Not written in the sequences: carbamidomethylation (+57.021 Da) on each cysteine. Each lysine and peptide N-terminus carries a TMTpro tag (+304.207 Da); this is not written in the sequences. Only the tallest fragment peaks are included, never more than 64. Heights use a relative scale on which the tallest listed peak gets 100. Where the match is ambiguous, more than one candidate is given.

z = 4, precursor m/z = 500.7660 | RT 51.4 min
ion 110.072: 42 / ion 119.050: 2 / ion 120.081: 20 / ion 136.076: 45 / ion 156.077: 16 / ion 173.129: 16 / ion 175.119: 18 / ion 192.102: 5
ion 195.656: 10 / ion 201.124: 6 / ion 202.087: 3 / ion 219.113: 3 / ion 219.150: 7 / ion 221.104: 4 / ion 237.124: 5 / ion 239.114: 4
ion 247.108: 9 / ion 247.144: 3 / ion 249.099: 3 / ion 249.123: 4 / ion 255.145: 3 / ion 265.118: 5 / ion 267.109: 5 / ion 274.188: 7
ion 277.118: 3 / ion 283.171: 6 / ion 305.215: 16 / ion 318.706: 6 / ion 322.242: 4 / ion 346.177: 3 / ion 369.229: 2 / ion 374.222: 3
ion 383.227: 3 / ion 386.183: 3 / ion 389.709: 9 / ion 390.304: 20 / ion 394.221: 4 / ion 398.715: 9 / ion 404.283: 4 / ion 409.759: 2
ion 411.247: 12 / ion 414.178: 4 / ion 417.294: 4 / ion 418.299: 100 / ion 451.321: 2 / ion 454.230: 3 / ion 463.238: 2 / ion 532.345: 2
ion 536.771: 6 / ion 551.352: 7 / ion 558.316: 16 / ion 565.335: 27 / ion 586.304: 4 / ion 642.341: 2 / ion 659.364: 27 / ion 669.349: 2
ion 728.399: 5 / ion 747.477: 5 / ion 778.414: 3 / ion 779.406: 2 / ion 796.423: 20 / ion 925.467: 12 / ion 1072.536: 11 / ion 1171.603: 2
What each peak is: {"175.119": "y1+", "274.188": "y2+", "411.247": "y3+", "558.316": "y4+", "659.364": "y5+", "796.423": "y6+", "398.715": "y6++", "925.467": "y7+", "463.238": "y7++", "1072.536": "y8+", "536.771": "y8++", "1171.603": "y9+", "586.304": "y9++", "418.299": "b1+", "565.335": "b2+", "728.399": "b3+", "394.221": "y3-NH3+", "642.341": "y5-NH3+", "778.414": "y6-H2O+", "389.709": "y6-H2O++", "454.230": "y7-H2O++", "390.304": "a1+", "173.129": "int. TV-CO", "201.124": "int. TV", "219.150": "int. VF-CO", "221.104": "int. HT-H2O", "237.124": "int. YT-CO", "239.114": "int. HT", "247.108": "int. YT-H2O", "247.144": "int. VF", "249.099": "int. EH-H2O", "249.123": "int. TF", "265.118": "int. YT", "267.109": "int. EH", "277.118": "int. FE", "386.183": "int. HTF", "414.178": "int. FEH", "110.072": "Imm-H", "120.081": "Imm-F", "136.076": "Imm-Y", "305.215": "tag ion"}
Leading candidate: IM(ox)YTVFEHTFHVR
Confidence in the match: 99%
Competing matches: none
Mods: oxidation on M2
Formula: C87[13C]7H139N21[15N]2O23S
Intensity explained: 84%
Bonds covered: 12 of 12
Protein match: Glycine--tRNA ligase (GARS1, P41250)
Residues the ladder does not order: none

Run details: Organism of origin: Homo sapiens. Recorded for this sample: material: cells; health: childhood B cell precursor acute lymphoblastic leukemia; extract: soluble protein after heat treatment; fraction: 55. Digestion: trypsin. Fragment spectra were generated by HCD and measured on Q Exactive HF.